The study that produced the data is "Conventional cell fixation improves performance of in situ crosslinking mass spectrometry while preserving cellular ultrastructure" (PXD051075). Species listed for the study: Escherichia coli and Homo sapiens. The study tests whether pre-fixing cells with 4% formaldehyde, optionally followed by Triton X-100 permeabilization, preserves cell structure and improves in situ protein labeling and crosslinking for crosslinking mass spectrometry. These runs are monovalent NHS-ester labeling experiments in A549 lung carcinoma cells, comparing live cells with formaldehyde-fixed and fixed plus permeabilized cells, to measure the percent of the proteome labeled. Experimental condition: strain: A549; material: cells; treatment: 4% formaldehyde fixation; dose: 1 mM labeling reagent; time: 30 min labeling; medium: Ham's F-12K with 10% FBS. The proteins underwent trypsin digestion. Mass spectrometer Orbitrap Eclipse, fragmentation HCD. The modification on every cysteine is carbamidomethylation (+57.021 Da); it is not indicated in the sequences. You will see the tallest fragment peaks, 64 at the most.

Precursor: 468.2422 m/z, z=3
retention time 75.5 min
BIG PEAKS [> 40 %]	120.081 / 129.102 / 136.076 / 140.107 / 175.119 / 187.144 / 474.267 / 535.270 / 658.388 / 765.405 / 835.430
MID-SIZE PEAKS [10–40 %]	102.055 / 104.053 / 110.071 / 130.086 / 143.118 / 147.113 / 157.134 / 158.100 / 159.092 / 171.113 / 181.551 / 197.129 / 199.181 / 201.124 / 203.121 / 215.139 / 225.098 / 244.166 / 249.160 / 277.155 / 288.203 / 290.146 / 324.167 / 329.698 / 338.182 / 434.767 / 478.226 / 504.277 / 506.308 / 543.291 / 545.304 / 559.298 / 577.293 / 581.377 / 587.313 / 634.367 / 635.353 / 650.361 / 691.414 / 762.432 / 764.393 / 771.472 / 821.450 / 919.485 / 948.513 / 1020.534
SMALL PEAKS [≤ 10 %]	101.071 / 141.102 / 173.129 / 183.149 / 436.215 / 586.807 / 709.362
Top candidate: MVSHLAEEFK[+56.0262]R [good]
Formula: C62H99N17O18S
Monoisotopic mass: 1401.7075 Da
Bond coverage: 8 of 10
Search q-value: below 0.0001
From protein: Heat shock-related 70 kDa protein 2 (HSPA2, P54652)
Position in protein: 240-250
Measured neutral mass: 1401.705 Da
Order not shown by the fragments: M1-V2, F9-K10
Matched peaks: 175.119: y(1), 120.081: imm(F), 835.430: y(6), 948.513: y(7), 110.071: imm(H), 203.121: a(2), 104.053: imm(M), 764.393: y(5), 635.353: y(4), 506.308: y(3), 324.167: int VSH, 338.182: int SHL, 587.313: y(9)(2+) isotope, 102.055: imm(E), 543.291: y(8)(2+), 586.807: y(9)(2+)